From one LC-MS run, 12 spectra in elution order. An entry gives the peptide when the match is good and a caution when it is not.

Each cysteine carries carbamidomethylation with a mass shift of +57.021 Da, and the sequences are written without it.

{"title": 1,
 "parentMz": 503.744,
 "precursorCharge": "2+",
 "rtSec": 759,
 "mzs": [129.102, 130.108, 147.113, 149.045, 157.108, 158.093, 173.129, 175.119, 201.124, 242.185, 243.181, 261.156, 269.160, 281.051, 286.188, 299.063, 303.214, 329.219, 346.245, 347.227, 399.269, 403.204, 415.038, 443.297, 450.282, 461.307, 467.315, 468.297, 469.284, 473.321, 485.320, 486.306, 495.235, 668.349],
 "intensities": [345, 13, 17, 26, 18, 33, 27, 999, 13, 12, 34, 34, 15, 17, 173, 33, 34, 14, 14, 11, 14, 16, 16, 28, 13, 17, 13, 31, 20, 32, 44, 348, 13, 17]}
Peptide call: SNHQEHVR
Probability correct: 90%
Peak identities:
y1-H2O	157.108
y1-NH3	158.093
y1	175.119
y6 2+	403.204
precursor-NH3 2+	495.235
y5	668.349

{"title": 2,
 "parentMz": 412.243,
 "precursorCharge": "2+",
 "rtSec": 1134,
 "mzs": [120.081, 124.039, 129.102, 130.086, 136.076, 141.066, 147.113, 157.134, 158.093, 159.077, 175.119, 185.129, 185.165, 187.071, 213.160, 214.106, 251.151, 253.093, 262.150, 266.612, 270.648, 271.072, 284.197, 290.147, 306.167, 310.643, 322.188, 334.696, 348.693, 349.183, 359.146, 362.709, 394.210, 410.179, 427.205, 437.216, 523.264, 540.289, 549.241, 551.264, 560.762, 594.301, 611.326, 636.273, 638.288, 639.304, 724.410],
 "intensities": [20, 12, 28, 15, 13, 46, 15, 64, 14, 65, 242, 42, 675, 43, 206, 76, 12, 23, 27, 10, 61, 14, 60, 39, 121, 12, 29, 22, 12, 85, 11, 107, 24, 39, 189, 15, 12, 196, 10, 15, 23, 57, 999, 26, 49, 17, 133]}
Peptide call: VIALHDR
Probability correct: 99%
Peak identities:
int. IA-CO	157.134
y1-NH3	158.093
y1	175.119
int. IA	185.129
a2	185.165
b2	213.160
int. LH	251.151
int. HD	253.093
y4 2+	270.648
b3	284.197
y2	290.147
y5 2+	306.167
int. ALH	322.188
y6 2+	362.709
y3-NH3	410.179
y3	427.205
int. ALHD	437.216
y4-NH3	523.264
y4	540.289
y5-NH3	594.301
y5	611.326
y6	724.410

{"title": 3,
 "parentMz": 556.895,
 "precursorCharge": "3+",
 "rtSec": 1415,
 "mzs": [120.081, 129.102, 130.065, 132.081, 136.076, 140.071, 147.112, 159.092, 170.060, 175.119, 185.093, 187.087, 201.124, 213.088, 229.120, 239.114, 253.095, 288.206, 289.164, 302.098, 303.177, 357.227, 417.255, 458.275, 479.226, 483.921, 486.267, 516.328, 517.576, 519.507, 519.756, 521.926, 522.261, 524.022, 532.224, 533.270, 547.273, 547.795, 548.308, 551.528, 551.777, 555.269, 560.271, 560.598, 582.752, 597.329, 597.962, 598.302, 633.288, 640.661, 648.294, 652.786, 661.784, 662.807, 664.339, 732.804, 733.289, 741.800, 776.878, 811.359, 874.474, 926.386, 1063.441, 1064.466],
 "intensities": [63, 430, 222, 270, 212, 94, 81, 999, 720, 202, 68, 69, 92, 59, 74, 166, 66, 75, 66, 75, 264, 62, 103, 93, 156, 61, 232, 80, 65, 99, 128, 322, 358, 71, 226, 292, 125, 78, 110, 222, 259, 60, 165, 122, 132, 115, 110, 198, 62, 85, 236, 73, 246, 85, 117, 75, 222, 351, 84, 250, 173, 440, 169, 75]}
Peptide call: WCGTTHDYDTEQR
Probability correct: 99%
Peak identities:
Imm-Y	136.076
Imm-W	159.092
y1	175.119
y2	303.177
y8 2+	532.224
y4	533.270
y9 2+	582.752
y5	648.294
y11 2+	661.784
y12-NH3 2+	733.289
y12 2+	741.800
y6	811.359
y7	926.386
y8	1063.441

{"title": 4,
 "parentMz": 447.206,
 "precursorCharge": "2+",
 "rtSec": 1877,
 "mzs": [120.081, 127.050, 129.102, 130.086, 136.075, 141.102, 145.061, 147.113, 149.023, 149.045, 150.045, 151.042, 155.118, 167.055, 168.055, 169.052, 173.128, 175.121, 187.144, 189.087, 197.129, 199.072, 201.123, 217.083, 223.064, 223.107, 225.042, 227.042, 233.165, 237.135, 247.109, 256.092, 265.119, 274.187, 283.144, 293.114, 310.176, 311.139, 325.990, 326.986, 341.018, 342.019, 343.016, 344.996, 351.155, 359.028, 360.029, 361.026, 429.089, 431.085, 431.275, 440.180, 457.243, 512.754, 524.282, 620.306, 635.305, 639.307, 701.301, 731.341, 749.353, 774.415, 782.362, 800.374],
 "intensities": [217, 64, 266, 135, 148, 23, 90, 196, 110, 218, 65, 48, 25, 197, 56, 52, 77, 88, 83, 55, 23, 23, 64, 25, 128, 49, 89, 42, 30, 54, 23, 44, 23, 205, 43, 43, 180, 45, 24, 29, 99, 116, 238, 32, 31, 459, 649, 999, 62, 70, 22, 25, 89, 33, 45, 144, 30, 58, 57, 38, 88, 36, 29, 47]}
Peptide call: GSEYFYK
Probability correct: 99%
Peak identities:
Imm-F	120.081
b2-H2O	127.050
y1-H2O	129.102
y1-NH3	130.086
Imm-Y	136.075
b2	145.061
y1	147.113
b3-H2O	256.092
y2	310.176
int. EYF	440.180
y3	457.243
y4	620.306
y5-H2O	731.341
y5	749.353

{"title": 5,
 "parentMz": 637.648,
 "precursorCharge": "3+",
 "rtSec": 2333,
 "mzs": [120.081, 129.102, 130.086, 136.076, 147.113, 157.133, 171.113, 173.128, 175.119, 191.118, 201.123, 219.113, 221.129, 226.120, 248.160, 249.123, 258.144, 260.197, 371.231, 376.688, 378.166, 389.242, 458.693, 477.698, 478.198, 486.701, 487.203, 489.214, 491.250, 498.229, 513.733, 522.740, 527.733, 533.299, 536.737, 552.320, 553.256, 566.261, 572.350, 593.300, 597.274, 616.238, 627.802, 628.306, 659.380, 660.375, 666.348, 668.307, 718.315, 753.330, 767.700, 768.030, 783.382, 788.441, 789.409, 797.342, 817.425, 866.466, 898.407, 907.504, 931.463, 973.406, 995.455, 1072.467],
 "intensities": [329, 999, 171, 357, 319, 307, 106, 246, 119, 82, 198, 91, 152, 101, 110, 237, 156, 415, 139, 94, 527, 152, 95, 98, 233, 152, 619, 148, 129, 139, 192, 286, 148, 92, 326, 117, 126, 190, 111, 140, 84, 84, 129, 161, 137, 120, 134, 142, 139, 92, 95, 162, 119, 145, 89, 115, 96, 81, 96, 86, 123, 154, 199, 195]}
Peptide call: FALKAEGAQPTEATAM(ox)MK
Probability correct: 50%
Other possibilities: FALKAEGAQPTEATAMM(ox)K (confidence 50%)
Localization is not certain.
Peak identities (best match):
Imm-F	120.081
y1-H2O	129.102
y1-NH3	130.086
y1	147.113
a2	191.118
b2	219.113
y9 2+	498.229
y10-H2O 2+	553.256
y5	597.274
b6	660.375
y6	668.307
b8	788.441
y7	797.342
y8	898.407
y9	995.455

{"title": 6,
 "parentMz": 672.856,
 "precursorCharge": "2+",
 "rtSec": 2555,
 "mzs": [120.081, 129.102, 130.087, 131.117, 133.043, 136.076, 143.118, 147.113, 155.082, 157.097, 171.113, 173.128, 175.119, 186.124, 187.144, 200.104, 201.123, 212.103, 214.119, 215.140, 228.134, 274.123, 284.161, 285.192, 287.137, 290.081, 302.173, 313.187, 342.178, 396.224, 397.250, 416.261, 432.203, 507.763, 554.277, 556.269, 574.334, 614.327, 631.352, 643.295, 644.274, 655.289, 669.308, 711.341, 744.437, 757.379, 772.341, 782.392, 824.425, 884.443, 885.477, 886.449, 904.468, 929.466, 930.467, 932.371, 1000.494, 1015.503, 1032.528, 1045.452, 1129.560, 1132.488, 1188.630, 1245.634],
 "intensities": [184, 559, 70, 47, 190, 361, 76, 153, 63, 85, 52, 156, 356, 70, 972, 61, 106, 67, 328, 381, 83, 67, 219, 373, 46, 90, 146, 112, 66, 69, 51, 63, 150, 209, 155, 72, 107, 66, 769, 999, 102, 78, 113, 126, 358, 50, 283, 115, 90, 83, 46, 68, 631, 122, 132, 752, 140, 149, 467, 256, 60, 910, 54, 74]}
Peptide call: VGGVQCLGGTGALR
Probability correct: 99%
Peak identities:
a2	129.102
Imm-C(cam)	133.043
b2	157.097
y1	175.119
a3	186.124
b3	214.119
int. LGG	228.134
a4	285.192
int. GTGA	287.137
b4	313.187
int. GGVQ	342.178
y4	416.261
y10-H2O 2+	507.763
y6	574.334
y7-NH3	614.327
y7	631.352
y8	744.437
y9-H2O	886.449
y9	904.468
y10-NH3	1015.503
y10	1032.528
y13	1245.634
Another precursor seems to contribute: TLSLCEPNPCR, 2+, precursor 673.81. Ions: b2 215.140, b3 302.173, y3 432.203, y5 643.295, y6 772.341, y7 932.371, y8 1045.452, y9 1132.488

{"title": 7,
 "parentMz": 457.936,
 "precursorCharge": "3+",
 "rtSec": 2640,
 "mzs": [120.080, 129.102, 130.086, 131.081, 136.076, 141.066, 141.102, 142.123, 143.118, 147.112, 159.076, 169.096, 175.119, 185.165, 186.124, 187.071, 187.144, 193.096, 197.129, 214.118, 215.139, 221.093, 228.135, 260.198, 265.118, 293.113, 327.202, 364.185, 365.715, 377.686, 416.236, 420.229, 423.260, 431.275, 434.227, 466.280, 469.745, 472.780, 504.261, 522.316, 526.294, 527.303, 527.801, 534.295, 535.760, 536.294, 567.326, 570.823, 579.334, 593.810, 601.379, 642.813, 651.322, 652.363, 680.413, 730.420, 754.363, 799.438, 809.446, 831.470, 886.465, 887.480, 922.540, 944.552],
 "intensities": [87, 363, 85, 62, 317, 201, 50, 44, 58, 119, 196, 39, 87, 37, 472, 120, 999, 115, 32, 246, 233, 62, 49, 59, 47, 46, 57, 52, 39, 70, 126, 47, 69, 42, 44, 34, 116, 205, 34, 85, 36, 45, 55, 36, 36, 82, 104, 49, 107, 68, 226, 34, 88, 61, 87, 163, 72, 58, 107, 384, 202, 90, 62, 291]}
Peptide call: TLNVLTEGLQKR
Probability correct: 99%
Peak identities:
y1	175.119
a2	187.144
b2-H2O	197.129
b2	215.139
int. LNV	327.202
y6 2+	365.715
y7 2+	416.236
y3	431.275
y8 2+	472.780
y9 2+	522.316
y10-NH3 2+	570.823
y10 2+	579.334
y5	601.379
y6	730.420
y7	831.470
y8	944.552

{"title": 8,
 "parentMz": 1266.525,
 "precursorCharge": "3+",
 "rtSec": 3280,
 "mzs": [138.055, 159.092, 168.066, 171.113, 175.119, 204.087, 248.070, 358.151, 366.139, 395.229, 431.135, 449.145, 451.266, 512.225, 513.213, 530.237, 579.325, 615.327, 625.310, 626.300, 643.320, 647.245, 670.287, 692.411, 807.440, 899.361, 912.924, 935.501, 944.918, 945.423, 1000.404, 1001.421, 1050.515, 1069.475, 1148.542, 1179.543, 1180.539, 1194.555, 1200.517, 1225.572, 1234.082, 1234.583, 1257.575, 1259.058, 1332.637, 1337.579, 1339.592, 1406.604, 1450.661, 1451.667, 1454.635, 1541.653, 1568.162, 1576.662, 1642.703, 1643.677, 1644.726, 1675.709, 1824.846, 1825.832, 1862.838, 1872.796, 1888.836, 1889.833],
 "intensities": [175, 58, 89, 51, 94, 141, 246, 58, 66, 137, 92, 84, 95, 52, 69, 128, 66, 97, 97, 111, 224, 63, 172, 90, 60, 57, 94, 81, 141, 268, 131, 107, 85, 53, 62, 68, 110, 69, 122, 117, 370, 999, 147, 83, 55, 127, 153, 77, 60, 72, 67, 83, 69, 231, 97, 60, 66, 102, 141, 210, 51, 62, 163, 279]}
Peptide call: SCSNPTPQNGGQHCLGETTETSDCEDQDLQYLR
Probability correct: 99%
Peak identities:
y1	175.119
b2	248.070
b4-H2O	431.135
b4	449.145
y3	451.266
y4	579.325
b6	647.245
y5	692.411
y6	807.440
y7	935.501
y8	1050.515
y10	1339.592
y24 2+	1406.604
y11	1454.635
y12	1541.653
y13	1642.703
y15	1872.796

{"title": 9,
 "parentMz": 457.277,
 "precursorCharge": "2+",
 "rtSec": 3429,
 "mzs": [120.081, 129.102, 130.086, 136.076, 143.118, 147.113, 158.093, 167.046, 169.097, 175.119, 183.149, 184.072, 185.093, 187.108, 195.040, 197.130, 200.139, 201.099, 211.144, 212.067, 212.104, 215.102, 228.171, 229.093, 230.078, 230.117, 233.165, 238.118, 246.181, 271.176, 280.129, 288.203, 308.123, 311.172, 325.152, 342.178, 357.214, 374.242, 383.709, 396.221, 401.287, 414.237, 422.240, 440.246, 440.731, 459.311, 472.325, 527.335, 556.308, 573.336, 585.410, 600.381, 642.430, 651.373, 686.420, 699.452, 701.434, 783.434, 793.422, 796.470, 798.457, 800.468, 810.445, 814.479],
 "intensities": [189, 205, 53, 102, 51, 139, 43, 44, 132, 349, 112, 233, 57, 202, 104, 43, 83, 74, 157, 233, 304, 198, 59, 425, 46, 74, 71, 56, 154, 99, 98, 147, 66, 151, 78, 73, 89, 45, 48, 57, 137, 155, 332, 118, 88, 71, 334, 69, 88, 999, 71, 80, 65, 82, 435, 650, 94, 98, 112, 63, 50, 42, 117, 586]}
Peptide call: VDGGLALLR
Probability correct: 99%
Peak identities:
y1-NH3	158.093
y1	175.119
a2	187.108
b2	215.102
int. DGG	230.078
y2-NH3	271.176
y2	288.203
y3	401.287
y4	472.325
y5	585.410
y6	642.430
y7	699.452
y8-H2O	796.470
y8	814.479

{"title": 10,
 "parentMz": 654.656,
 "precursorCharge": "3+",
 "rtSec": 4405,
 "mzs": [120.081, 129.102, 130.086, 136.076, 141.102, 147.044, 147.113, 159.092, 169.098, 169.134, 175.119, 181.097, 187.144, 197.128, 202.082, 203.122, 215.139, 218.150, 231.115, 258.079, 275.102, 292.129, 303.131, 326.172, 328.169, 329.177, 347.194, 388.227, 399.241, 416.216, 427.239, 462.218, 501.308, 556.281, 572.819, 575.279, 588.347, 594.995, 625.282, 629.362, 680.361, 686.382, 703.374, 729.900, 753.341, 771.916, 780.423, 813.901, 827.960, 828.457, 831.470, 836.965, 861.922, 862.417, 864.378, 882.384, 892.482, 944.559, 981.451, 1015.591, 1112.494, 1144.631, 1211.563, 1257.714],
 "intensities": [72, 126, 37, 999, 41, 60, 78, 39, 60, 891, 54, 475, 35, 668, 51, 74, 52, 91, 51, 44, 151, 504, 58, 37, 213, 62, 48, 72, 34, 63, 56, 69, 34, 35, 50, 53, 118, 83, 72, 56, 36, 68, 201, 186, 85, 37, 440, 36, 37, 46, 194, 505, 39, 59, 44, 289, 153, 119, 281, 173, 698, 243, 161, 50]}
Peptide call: APAPPVYYFFYKDNNR
Probability correct: 60%
Peak identities:
Imm-F	120.081
Imm-Y	136.076
a2	141.102
b2	169.098
y1	175.119
y9-NH3 2+	625.282
y13 2+	861.922
y13 2+ isotope	862.417
Another precursor seems to contribute: YQITSNIEALKDSIVNR, 3+, precursor 655.35. Ions: b2 292.129, y3 388.227, y5 588.347, y6 703.374, y7 831.470, y8 944.559, y9 1015.591, y10 1144.631, y11 1257.714

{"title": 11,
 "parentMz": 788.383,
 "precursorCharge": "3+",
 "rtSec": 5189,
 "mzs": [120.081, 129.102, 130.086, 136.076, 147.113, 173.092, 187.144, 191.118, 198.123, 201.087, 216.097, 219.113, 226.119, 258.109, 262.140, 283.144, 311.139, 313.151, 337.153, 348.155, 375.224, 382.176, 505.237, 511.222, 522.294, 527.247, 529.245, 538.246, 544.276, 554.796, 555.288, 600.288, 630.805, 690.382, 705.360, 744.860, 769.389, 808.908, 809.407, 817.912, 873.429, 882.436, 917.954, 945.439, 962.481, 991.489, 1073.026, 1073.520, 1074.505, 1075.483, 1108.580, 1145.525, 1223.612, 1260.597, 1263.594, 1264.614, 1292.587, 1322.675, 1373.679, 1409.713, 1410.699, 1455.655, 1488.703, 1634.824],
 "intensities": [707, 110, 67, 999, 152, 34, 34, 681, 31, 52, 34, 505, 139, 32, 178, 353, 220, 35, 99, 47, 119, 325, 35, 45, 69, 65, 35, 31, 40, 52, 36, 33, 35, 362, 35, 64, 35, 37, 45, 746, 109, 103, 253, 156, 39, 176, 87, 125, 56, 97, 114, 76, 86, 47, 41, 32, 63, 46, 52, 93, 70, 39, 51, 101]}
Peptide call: AFYFAEPQSVDFRDPAFLDK
Probability correct: 99%
Peak identities:
Imm-F	120.081
y1-H2O	129.102
y1-NH3	130.086
Imm-Y	136.076
y1	147.113
int. AE-CO	173.092
a2	191.118
int. PQ-CO	198.123
int. AE	201.087
int. QS	216.097
b2	219.113
int. PQ	226.119
y2	262.140
int. FY-CO	283.144
int. FY	311.139
int. PQS	313.151
int. FAE	348.155
y3	375.224
b3	382.176
int. YFAE	511.222
y4	522.294
int. PQSVD	527.247
b4	529.245
int. PAFLD	544.276
y9 2+	554.796
b5	600.288
y6	690.382
y12 2+	705.360
y13 2+	769.389
y14-H2O 2+	808.908
y14-NH3 2+	809.407
y14 2+	817.912
y15-H2O 2+	873.429
y15 2+	882.436
y16 2+	917.954
y17 2+	991.489
y18 2+	1073.026
y18 2+ isotope	1073.520
y9	1108.580
y10	1223.612
y11	1322.675
y12	1409.713
y14	1634.824

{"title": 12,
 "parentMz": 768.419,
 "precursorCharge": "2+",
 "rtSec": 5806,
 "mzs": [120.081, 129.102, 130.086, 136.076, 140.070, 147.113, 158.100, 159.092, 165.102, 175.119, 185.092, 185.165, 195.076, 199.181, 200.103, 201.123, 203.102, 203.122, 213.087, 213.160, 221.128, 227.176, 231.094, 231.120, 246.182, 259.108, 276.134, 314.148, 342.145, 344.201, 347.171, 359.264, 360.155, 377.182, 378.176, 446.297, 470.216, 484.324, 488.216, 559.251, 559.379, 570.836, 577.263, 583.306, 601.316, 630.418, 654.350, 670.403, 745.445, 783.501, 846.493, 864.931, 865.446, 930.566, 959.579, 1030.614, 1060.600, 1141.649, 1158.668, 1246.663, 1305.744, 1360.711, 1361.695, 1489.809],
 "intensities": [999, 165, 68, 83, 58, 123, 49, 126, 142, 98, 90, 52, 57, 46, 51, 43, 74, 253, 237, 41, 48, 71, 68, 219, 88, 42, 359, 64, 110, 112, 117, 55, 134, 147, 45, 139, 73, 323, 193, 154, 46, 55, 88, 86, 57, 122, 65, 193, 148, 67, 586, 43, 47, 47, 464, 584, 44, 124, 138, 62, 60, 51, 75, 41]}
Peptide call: ETFQAITDALSLVK
Probability correct: 99%
Peak identities:
Imm-F	120.081
y1-H2O	129.102
y1-NH3	130.086
y1	147.113
int. LV-CO	185.165
int. QA	200.103
int. LS	201.123
a2	203.102
b2-H2O	213.087
int. LV	213.160
b2	231.094
y2	246.182
int. FQ	276.134
int. FQA	347.171
y3	359.264
b3-H2O	360.155
int. TFQ	377.182
y4	446.297
b4-H2O	488.216
b5-H2O	559.251
y5	559.379
y11-H2O 2+	570.836
b5	577.263
y6	630.418
y7	745.445
y8	846.493
y9	959.579
y10	1030.614
y11-NH3	1141.649
y11	1158.668
y12	1305.744

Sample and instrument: The material is from Dicentrarchus labrax. Recorded for this sample: material: blood serum. Digestion enzyme: trypsin. Mass spectrometer: Orbitrap Exploris 480.